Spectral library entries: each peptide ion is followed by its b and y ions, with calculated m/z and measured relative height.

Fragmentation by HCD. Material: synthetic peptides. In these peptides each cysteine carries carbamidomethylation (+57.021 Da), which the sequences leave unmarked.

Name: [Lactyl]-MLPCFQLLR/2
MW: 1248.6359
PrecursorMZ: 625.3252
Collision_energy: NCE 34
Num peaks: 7
175.119 100 y1
204.069 23 b1
288.203 27 y2
317.153 91 b2
401.287 29 y3
529.346 61 y4
1075.531 7 b8

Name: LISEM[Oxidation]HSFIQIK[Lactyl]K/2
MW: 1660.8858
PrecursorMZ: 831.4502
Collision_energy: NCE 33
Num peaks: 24
147.113 27 y1
227.175 27 b2
314.207 21 b3
347.229 100 y2
443.250 5 b4
460.313 26 y3
536.811 8 y8^2
588.372 21 y4
610.329 8 y9^2
674.850 6 y10^2
701.456 15 y5
718.366 22 y11^2
727.344 8 b6
774.908 4 y12^2
814.376 55 b7
848.524 12 y6
935.556 31 y7
961.445 16 b8
1072.615 25 y8
1074.529 20 b9
1202.587 24 b10
1219.650 5 y9
1315.672 12 b11
1435.725 9 y11

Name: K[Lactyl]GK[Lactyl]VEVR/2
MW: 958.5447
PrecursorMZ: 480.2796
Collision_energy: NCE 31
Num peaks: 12
175.119 100 y1
258.145 21 b2
274.187 77 y2
351.711 3 y5^2
403.230 53 y3
458.261 44 b3
502.298 42 y4
557.329 12 b4
686.372 9 b5
702.414 33 y5
759.436 79 y6
785.440 1 b6

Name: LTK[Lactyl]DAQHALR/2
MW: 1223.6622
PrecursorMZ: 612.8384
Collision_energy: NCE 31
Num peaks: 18
175.119 100 y1
215.139 7 b2
288.203 6 y2
348.201 2 y6^2
359.240 10 y3
365.193 1 b6^2
405.714 8 y7^2
469.241 2 b8^2
496.299 14 y4
505.773 20 y8^2
530.282 1 b4
556.296 27 y9^2
624.358 5 y5
695.395 21 y6
810.422 34 y7
866.437 1 b7
937.474 3 b8
1010.538 30 y8

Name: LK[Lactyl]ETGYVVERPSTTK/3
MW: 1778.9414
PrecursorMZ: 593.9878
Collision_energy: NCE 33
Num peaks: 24
147.113 37 y1
248.160 18 y2
314.207 69 b2
349.208 6 y3
436.240 3 y4
443.250 18 b3
459.256 6 y8^2
508.790 13 y9^2
533.293 17 y5
544.298 6 b4
590.322 14 y10^2
618.833 38 y11^2
669.357 81 y12^2
689.394 20 y6
733.878 100 y13^2
764.383 5 b6
818.437 46 y7
833.936 52 y14^2
917.505 94 y8
1016.573 66 y9
1179.637 15 y10
1236.658 24 y11
1337.706 21 y12
1466.749 4 y13

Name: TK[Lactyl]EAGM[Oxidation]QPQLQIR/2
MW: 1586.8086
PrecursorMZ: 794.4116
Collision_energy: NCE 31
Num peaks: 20
175.119 52 y1
288.203 36 y2
302.171 85 b2
377.732 2 y6^2
416.262 33 y3
431.214 62 b3
502.251 18 b4
529.346 12 y4
559.272 4 b5
657.404 4 y5
706.308 5 b6
743.888 6 y12^2
754.457 100 y6
834.366 11 b7
882.516 26 y7
1029.551 12 y8
1086.572 35 y9
1157.609 52 y10
1172.562 1 b10
1286.652 46 y11

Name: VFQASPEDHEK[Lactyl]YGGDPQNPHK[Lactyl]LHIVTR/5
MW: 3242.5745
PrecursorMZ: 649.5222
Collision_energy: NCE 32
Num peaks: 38
175.119 84 y1
247.144 34 b2
276.167 4 y2
313.193 1 y5^2
375.203 25 b3
375.235 9 y3
391.568 8 y9^3
447.542 5 b11^3
472.269 8 y11^3
488.319 2 y4
504.620 68 y12^3
533.272 11 b5
538.322 33 y8^2
578.253 4 b15^3
580.976 4 y15^3
586.849 35 y9^2
625.378 14 y5
643.870 10 y10^2
738.462 9 y6
752.341 7 b12^2
756.426 100 y12^2
769.342 1 b20^3
809.363 3 b14^2
813.939 1 y13^2
829.079 2 y20^3
842.450 3 y14^2
870.961 27 y15^2
872.093 3 y21^3
874.394 2 b8
904.444 31 y22^3
933.455 7 y23^3
952.492 22 y16^2
1052.550 6 y17^2
1075.637 9 y8
1117.072 1 y18^2
1172.690 9 y9
1185.601 6 y19^2
1286.733 1 y10

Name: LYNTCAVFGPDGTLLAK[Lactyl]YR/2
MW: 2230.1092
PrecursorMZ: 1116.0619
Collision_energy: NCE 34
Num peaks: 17
175.119 14 y1
277.155 12 b2
338.182 8 y2
391.198 10 b3
492.245 7 b4
538.298 8 y3
609.336 14 y4
722.420 6 y5
835.504 8 y6
936.551 4 y7
993.573 60 y8
1108.600 3 y9
1205.652 47 y10
1262.674 95 y11
1409.742 100 y12
1508.811 28 y13
1579.848 17 y14